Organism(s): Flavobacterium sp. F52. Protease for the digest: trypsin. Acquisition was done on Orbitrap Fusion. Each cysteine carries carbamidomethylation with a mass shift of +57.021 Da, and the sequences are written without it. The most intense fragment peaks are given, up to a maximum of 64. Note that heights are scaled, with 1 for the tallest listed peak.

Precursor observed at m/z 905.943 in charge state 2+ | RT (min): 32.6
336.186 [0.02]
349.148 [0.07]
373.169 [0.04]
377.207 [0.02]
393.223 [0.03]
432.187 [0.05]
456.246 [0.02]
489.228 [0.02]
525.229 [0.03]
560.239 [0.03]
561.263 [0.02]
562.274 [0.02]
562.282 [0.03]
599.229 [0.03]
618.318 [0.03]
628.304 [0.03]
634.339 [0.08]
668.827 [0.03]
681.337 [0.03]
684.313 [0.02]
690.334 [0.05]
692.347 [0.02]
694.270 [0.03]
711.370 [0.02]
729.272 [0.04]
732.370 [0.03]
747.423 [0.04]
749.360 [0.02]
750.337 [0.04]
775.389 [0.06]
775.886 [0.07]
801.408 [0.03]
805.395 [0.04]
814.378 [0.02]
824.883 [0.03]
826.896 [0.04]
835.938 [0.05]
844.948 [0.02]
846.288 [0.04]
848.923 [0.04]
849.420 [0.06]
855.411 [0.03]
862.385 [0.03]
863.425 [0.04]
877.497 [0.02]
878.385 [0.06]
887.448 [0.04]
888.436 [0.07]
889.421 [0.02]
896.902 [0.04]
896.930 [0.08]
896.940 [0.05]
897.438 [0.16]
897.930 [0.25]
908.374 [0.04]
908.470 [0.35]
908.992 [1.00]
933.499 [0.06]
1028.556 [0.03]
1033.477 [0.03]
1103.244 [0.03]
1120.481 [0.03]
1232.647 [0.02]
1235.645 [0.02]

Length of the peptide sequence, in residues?
Peptide length = 15 residues.

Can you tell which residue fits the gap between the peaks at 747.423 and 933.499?
A residue mass of 186.079, that of tryptophan (W), matches the observed gap of 186.076.

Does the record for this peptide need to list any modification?
No, none.

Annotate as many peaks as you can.
349.148 -> b3; 377.207 -> y3; 432.187 -> b4-H2O; 634.339 -> y5; 694.270 -> b6; 747.423 -> y6; 775.389 -> y13(2+); 775.886 -> y13(2+) iso1; 848.923 -> y14(2+); 849.420 -> y14(2+) iso1; 878.385 -> b8; 896.940 -> precursor-H2O(2+); 897.438 -> precursor-NH3(2+); 933.499 -> y7; 1232.647 -> y10

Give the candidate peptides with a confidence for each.
NFSTEDALWIKETEK
Reliability: 99%

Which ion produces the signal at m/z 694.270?
m/z: 694.270 | Ion: b6 | Description: the first 6 residues (NFSTED), charge 1+

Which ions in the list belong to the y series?
y3, y5, y6, y7, y10, y13 and y14.

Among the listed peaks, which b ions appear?
b3, b6 and b8.